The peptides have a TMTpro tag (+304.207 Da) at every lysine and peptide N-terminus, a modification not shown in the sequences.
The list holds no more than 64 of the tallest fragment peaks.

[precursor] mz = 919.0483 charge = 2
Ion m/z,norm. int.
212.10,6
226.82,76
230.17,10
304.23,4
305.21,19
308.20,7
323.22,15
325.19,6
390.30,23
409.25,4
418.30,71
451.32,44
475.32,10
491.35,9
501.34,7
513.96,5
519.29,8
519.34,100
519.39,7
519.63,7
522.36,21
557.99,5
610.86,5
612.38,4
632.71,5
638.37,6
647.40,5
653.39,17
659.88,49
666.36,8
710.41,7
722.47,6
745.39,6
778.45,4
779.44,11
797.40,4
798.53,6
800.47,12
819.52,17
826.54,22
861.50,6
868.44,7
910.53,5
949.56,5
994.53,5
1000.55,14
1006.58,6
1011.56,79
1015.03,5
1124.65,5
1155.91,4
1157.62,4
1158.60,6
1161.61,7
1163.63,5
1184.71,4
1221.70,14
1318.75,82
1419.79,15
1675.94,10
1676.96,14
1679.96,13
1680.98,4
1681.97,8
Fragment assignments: y(1) (451.32), y(2) (522.36), y(3) (653.39), y(4) (800.47), y(6) (1011.56), y(7) (1124.65), y(8) (1221.70), y(9) (1318.75), y(9)^2 (659.88), y(10) (1419.79), y(10)^2 (710.41), b(1) (418.30), b(2) (519.34), b(5) (826.54), b(8) (1184.71), y(6)-NH3 (994.53), b(2)-H2O (501.34), a(1) (390.30), a(2) (491.35), a(5) (798.53), precursor-NH3^2 (910.53), internal PN (212.10), internal PPL (308.20), internal LPN (325.19), internal TPPL (409.25), internal PPLPN (519.29), internal PPLPNF (666.36), cleaved tag (305.21)
Sequences that fit:
  LTPPLPNFMAK	very strong, 99%
Molecular formula: C74[13C]14H143N15[15N]4O20S
Monoisotopic mass: 1836.0829 Da
Error: -0.4 ppm
Matched intensity: 67%
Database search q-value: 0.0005
Neutral mass: 1836.082 Da
Residues whose order the peaks leave open: P6-N7

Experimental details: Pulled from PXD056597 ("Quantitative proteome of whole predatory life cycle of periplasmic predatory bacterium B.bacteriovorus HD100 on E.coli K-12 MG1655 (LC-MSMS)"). The sample was taken from Bdellovibrio bacteriovorus HD100. The sample: strain: HD100 and K-12 MG1655; material: cell pellet; genotype: wild type; medium: Ca/HEPES buffer. The digestion used trypsin. Spectrometer: Orbitrap Fusion Lumos.